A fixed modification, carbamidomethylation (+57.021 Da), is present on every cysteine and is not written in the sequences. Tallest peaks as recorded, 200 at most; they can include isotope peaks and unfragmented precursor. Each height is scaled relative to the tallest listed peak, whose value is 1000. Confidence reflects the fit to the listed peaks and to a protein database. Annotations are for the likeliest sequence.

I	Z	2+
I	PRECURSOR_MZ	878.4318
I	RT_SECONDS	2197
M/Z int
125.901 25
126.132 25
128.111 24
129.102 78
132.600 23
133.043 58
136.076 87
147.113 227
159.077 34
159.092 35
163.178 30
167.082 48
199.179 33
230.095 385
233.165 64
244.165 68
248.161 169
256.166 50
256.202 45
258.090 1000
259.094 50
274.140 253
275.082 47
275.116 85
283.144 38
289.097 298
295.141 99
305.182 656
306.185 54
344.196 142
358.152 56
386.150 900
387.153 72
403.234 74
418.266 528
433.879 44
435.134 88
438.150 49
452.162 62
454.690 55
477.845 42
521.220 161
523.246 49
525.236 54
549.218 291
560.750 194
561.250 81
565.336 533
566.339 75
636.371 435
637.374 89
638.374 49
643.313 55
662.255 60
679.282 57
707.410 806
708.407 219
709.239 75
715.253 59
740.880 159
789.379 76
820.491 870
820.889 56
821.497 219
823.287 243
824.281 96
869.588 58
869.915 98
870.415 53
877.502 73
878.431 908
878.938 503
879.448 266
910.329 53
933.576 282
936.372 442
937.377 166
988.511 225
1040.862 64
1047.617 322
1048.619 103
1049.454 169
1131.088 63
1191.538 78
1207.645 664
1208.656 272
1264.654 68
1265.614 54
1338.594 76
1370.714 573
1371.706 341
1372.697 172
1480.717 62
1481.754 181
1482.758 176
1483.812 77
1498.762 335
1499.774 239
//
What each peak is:
* 147.113 = y(1) +K
* 248.161 = y(2) +T
* 305.182 = y(3) +G
* 418.266 = y(4) +I
* 565.336 = y(5) +F
* 636.371 = y(6) +A
* 707.410 = y(7) +A
* 820.491 = y(8) +I
* 933.576 = y(9) +I
* 1047.617 = y(10) +N
* 1207.645 = y(11) +C
* 1370.714 = y(12) +Y
* 1498.762 = y(13) +Q
* 258.090 = b(2) +PC
* 386.150 = b(3) +Q
* 549.218 = b(4) +Y
* 709.239 = b(5) +C
* 823.287 = b(6) +N
* 936.372 = b(7) +I
* 1049.454 = b(8) +I
* 1191.538 = b(10) +AA
* 1338.594 = b(11) +F
* 129.102 = y(1)-H2O
* 1481.754 = y(13)-NH3
* 740.880 = y(13)-H2O²⁺
* 230.095 = a(2)
* 358.152 = a(3)
* 521.220 = a(4)
* 869.915 = parent-NH3²⁺
* 878.431 = parent²⁺
* 159.077 = internal GT
* 256.166 = internal IAA
* 275.082 = internal CN
* 289.097 = internal CQ
* 403.234 = internal IAAF
* 452.162 = internal CQY
* 133.043 = immonium C(cam)
* 136.076 = immonium Y
* 259.094 = b(2)+i
* 306.185 = y(3)+i
* 387.153 = b(3)+i
* 566.339 = y(5)+i
* 637.374 = y(6)+i
* 638.374 = y(6)+2i
* 821.497 = y(8)+i
* 870.415 = parent-NH3²⁺+i
* 878.938 = parent²⁺+i
* 879.448 = parent²⁺+2i
* 937.377 = b(7)+i
* 1048.619 = y(10)+i
* 1208.656 = y(11)+i
* 1371.706 = y(12)+i
* 1482.758 = y(13)-NH3+i
* 1499.774 = y(13)+i
Best match: PCQYCNIIAAFIGTK 0.99
Mods: only the fixed ones | Precursor error: +0.4 ppm | Matched intensity: 82% | Bond coverage: 13 of 14 | Protein match: Protein FAM76B (FAM76B, Q5HYJ3) | Taxon: Homo sapiens | Residues the ladder does not order: P1-C2

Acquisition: The material is from Homo sapiens. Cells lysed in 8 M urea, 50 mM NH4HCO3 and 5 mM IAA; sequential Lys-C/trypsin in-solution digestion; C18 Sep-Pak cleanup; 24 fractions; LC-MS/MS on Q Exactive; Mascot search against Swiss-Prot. Sample details: run type: fraction series; strain: MHCC97H; material: cells; health: hepatocellular carcinoma; method: Q Exactive, data-dependent LC-MS/MS; fraction: fraction 21. How were the ions fragmented? By HCD.